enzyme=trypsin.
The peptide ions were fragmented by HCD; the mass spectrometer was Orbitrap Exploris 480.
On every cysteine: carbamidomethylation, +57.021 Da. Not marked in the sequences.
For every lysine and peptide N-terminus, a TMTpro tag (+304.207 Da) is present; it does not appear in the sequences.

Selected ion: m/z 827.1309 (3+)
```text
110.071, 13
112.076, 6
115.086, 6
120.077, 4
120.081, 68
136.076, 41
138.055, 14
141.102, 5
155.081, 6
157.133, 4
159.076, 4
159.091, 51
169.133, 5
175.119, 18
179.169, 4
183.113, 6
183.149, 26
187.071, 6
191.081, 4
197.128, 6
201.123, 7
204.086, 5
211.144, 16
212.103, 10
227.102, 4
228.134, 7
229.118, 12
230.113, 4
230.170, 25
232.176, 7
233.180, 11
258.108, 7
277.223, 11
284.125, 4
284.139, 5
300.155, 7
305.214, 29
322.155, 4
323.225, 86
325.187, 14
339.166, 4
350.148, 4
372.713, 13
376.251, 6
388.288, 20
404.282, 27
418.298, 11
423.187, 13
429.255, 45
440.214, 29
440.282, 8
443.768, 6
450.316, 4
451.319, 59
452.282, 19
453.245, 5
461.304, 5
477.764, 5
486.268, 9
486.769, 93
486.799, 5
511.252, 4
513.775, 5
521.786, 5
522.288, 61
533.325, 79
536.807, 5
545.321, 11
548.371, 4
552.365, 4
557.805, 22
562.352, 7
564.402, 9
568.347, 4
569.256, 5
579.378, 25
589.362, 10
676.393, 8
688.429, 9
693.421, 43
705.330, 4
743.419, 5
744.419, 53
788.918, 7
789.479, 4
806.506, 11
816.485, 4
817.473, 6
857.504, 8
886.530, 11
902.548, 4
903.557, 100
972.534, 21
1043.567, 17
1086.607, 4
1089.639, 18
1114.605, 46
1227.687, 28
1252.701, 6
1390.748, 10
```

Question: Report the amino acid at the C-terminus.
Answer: It is lysine (K).

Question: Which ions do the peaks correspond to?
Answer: 451.319 = y1; 579.378 = y2; 693.421 = y3; 806.506 = y4; 903.557 = y5; 452.282 = y5^2; 1089.639 = y6; 545.321 = y6^2; 1252.701 = y7; 404.282 = b1; 533.325 = b2; 744.419 = b4; 857.504 = b5; 972.534 = b6; 1043.567 = b7; 1114.605 = b8; 1227.687 = b9; 1390.748 = b10; 562.352 = y2-NH3; 676.393 = y3-NH3; 789.479 = y4-NH3; 886.530 = y5-NH3; 443.768 = y5-NH3^2; 536.807 = y6-NH3^2; 1086.607 = a8; 159.076 = int(DA-CO); 183.149 = int(PL-CO); 187.071 = int(DA); 201.123 = int(LD-CO); 211.144 = int(PL); 212.103 = int(PN); 227.102 = int(EP); 228.134 = int(NL); 229.118 = int(LD); 258.108 = int(DAA); 284.139 = int(WP); 300.155 = int(LDA); 322.155 = int(YW-CO); 325.187 = int(PNL); 350.148 = int(YW); 440.214 = int(PNLD); 453.245 = int(PLNQ); 511.252 = int(PNLDA); 136.076 = imm. Y; 159.091 = imm. W; 305.214 = tag ion

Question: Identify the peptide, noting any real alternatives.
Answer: {"VEPNLDAALYWPLNQK": "high"}

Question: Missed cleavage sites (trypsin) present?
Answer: No, none.

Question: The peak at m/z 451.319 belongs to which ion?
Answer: Assignment for m/z 451.319: y1, i.e. the last residue (K), charge 1+.

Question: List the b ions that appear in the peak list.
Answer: b1, b2, b4, b5, b6, b7, b8, b9 and b10.